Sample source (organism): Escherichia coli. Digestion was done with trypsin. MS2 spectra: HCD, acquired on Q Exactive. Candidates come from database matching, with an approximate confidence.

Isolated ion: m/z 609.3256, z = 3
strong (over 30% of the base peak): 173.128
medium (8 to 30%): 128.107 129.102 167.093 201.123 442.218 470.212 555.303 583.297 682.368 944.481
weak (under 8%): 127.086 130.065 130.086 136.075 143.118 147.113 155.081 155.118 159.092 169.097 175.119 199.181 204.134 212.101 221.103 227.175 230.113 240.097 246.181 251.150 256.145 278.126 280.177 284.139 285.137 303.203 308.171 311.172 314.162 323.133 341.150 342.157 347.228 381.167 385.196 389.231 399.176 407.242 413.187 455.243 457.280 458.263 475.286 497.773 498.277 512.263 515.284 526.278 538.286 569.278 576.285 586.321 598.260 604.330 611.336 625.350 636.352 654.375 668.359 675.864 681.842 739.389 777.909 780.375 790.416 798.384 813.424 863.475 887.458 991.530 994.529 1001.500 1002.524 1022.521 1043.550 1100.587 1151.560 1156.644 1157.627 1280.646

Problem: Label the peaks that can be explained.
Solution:
int. GP-CO	127.086
y1-H2O	129.102
y1-NH3	130.086
y1	147.113
int. GP	155.081
imm W	159.092
a2	173.128
b2	201.123
int. QT-H2O	212.101
int. QT	230.113
y2	246.181
int. PW-CO	256.145
int. H[Carbamidomethyl]L-CO	280.177
int. PW	284.139
int. H[Carbamidomethyl]L	308.171
b4-H2O	311.172
int. FH[Carbamidomethyl]-CO	314.162
int. FH[Carbamidomethyl]	342.157
y3	347.228
int. GFH[Carbamidomethyl]	399.176
int. H[Carbamidomethyl]LV	407.242
int. FH[Carbamidomethyl]L	455.243
y4-H2O	457.280
y4-NH3	458.263
int. AGFH[Carbamidomethyl]	470.212
y4	475.286
int. GFH[Carbamidomethyl]L	512.263
y5-H2O	586.321
y5	604.330
y11^2	675.864
y13^2	777.909
y6	790.416
y14^2	813.424
y7	887.458
y8	944.481
y9	1043.550
y10	1156.644

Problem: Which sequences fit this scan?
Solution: TVAGFH[Carbamidomethyl]LVGPWEQTVK
Probability: 90%

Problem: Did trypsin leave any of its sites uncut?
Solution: No site was missed.

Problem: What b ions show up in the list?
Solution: b2.

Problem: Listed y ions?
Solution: y1, y2, y3, y4, y5, y6, y7, y8, y9, y10, y11, y13 and y14.

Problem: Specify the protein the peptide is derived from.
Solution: DNA gyrase inhibitor (sbmC, P33012), residues 12 to 27.